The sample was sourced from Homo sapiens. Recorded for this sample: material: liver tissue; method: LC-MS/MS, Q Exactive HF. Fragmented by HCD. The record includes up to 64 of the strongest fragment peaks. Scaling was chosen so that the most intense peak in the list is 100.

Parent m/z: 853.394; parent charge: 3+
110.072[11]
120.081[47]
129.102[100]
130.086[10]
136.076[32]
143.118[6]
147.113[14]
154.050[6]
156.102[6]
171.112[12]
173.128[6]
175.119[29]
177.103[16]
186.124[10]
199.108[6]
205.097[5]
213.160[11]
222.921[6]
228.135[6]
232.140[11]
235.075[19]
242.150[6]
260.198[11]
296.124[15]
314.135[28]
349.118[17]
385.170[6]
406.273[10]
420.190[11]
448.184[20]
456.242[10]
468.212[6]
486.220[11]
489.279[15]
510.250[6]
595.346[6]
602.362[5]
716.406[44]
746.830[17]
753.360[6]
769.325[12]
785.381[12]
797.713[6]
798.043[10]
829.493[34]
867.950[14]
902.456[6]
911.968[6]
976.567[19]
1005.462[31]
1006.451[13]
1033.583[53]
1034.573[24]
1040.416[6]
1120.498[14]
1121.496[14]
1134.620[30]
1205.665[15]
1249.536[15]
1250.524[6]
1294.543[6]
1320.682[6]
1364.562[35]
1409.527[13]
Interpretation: SM(+15.99)NVQGDYEPTDATGFININSLR (90%)
Chemical formula: C108H168N30O40S | Calculated monoisotopic mass: 2557.1755 Da | Backbone bonds with an ion: 14 of 22 | From protein: Argininosuccinate synthase (ASS1, P00966) | Species: Homo sapiens | Precursor neutral mass: 2557.160 Da
Ion assignments: 120.081 (imm(F)), 136.076 (imm(Y)), 175.119 (y1+), 235.075 (b2+), 296.124 (internal PTD-H2O), 314.135 (internal PTD), 349.118 (b3+), 385.170 (internal PTDA), 420.190 (a4+), 448.184 (b4+), 486.220 (internal PTDAT), 489.279 (y4+), 602.362 (y5+), 716.406 (y6+), 829.493 (y7+), 976.567 (y8+), 1033.583 (y9+), 1040.416 (b9+), 1134.620 (y10+), 1205.665 (y11+), 1320.682 (y12+)